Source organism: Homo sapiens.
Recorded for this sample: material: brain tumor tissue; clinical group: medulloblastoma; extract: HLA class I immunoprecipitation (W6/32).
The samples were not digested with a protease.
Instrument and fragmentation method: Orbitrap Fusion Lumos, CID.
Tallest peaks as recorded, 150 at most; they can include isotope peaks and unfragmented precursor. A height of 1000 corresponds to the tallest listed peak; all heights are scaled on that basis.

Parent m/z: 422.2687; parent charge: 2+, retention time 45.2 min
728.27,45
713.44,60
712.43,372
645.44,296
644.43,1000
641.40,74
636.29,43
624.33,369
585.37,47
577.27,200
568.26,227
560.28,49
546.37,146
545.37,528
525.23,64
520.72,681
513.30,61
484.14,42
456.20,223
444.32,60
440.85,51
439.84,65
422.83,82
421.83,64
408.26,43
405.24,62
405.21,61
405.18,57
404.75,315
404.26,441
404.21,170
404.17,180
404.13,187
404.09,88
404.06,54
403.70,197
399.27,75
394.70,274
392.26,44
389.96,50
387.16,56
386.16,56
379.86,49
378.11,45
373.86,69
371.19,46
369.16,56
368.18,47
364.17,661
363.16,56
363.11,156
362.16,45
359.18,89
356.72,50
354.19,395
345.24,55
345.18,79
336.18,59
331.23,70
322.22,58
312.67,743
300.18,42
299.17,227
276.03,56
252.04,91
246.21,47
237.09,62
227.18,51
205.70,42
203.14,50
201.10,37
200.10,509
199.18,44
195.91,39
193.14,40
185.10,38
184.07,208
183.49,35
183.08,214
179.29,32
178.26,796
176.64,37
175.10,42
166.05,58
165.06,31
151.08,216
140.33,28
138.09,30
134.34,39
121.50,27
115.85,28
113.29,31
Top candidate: AQVTLKAI
Probability: 99%
Elemental formula: C38H70N10O11; Calculated monoisotopic mass: 842.5226 Da; Error: +0.3 ppm; Share of listed intensity explained: 29%; Taxon: Homo sapiens; Neutral mass: 842.523 Da; Stretches of unproven order: A1-Q2
Ions assigned: 183.08 [b2-NH3]; 200.10 [b2]; 201.10 [b2 isotope]; 203.14 [y2]; 299.17 [b3]; 300.18 [b3 isotope]; 331.23 [y3]; 356.72 [b7²⁺]; 444.32 [y4]; 513.30 [b5]; 545.37 [y5]; 546.37 [y5 isotope]; 641.40 [b6]; 644.43 [y6]; 645.44 [y6 isotope]; 712.43 [b7]; 713.44 [b7 isotope]